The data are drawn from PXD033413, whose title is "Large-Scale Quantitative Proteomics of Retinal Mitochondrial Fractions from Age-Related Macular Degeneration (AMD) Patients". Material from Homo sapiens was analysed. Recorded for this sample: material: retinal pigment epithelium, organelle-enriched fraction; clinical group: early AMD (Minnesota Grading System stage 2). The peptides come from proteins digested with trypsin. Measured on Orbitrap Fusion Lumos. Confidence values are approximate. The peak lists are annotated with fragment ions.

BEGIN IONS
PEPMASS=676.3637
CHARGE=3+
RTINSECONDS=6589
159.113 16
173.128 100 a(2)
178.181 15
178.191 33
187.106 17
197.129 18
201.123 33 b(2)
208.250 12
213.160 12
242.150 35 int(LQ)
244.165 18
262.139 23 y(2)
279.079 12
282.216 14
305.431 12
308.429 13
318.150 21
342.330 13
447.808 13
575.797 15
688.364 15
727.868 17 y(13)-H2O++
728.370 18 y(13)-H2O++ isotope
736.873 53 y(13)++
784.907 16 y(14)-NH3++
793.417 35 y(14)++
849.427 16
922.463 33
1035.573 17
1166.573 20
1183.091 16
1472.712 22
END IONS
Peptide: SLLQLPENHTAFSTLIDK
P(correct): 0.60
Precursor neutral mass: 2026.069 Da